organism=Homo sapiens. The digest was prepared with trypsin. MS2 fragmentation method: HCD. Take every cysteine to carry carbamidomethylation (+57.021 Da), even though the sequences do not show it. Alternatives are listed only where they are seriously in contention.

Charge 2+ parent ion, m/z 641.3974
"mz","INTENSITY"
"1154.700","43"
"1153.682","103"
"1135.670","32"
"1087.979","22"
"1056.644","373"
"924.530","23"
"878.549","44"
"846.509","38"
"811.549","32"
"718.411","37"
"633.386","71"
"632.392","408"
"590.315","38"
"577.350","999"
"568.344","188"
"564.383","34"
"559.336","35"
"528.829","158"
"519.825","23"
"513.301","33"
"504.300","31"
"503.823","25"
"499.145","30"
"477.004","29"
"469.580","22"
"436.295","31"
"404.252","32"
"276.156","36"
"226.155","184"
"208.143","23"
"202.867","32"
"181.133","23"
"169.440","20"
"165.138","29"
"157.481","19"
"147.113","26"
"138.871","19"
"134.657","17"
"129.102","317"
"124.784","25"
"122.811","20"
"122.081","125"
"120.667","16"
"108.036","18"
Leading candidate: KPPLKKGEKEK
Confidence: 99%
PTMs: none
Calculated mass: 1280.7816 Da
Intensity explained: 82%
Order not fixed by the main ion series: P3-L4, G7-E8
Annotation: 577.350 y10(2+) | 632.392 prec-H2O(2+) | 1056.644 y9 | 129.102 y1-H2O | 568.344 b10(2+) | 226.155 b2 | 528.829 y9(2+) | 1153.682 y10 | 878.549 b8 | 846.509 y7 | 590.315 y5 | 718.411 y6 | 276.156 y2 | 559.336 b10-H2O(2+) | 564.383 b5 | 404.252 y3 | 1135.670 b10 | 436.295 b4 | 147.113 y1 | 503.823 b9(2+) | 519.825 y9-H2O(2+) | 208.143 b2-H2O